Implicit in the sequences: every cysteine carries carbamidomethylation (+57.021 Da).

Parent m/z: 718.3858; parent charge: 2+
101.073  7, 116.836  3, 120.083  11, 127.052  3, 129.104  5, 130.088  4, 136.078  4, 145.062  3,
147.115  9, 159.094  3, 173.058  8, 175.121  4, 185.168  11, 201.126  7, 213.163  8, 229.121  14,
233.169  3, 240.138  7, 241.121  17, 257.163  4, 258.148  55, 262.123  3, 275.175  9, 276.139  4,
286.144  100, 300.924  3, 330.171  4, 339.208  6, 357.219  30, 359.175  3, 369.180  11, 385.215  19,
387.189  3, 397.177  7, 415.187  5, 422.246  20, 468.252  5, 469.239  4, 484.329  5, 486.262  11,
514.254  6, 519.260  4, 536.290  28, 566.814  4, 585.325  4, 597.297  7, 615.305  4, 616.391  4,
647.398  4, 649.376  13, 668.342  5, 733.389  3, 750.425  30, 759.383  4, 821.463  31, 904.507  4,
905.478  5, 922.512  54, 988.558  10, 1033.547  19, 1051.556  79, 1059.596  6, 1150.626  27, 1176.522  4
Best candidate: N[Deamidated]GLVETATLNFQK (high)
Elemental formula: C63H102N16O22
Precursor error: +15.0 ppm
Matched intensity: 83%
Cleavages seen: 11 of 12
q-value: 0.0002
From protein: Probable glycine dehydrogenase (decarboxylating) subunit 1 (gcvPA, A0A1D2LBI4)
Species: Brochothrix thermosphacta
Neutral mass: 1434.757 Da
Peak annotations:
101.073  7 [immonium Q], 116.836  3 [n/a], 120.083  11 [immonium F], 127.052  3 [n/a], 129.104  5 [y1-18], 130.088  4 [y1-17], 136.078  4 [n/a], 145.062  3 [a2],
147.115  9 [y1], 159.094  3 [n/a], 173.058  8 [b2], 175.121  4 [n/a], 185.168  11 [int LV-28], 201.126  7 [int VE-28], 213.163  8 [int LV], 229.121  14 [int VE],
233.169  3 [n/a], 240.138  7 [n/a], 241.121  17 [n/a], 257.163  4 [y2-18], 258.148  55 [a3], 262.123  3 [int NF], 275.175  9 [y2], 276.139  4 [int FQ],
286.144  100 [b3], 300.924  3 [n/a], 330.171  4 [int VET], 339.208  6 [n/a], 357.219  30 [a4], 359.175  3 [n/a], 369.180  11 [n/a], 385.215  19 [b4],
387.189  3 [n/a], 397.177  7 [n/a], 415.187  5 [n/a], 422.246  20 [y3], 468.252  5 [n/a], 469.239  4 [n/a], 484.329  5 [n/a], 486.262  11 [a5],
514.254  6 [b5], 519.260  4 [y4-17], 536.290  28 [y4], 566.814  4 [y10-18^2], 585.325  4 [n/a], 597.297  7 [b6-18], 615.305  4 [b6], 616.391  4 [n/a],
647.398  4 [n/a], 649.376  13 [y5], 668.342  5 [n/a], 733.389  3 [n/a], 750.425  30 [y6], 759.383  4 [n/a], 821.463  31 [y7], 904.507  4 [y8-18],
905.478  5 [y8-17], 922.512  54 [y8], 988.558  10 [n/a], 1033.547  19 [y9-18], 1051.556  79 [y9], 1059.596  6 [n/a], 1150.626  27 [y10], 1176.522  4 [n/a]

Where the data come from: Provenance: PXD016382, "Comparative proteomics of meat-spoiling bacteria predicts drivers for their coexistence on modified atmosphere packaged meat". Experimental condition: material: bacterial cells; medium: meat simulation medium; time: exponential growth phase. The digestion used trypsin. MS2 spectra: HCD, acquired on Q Exactive HF-X.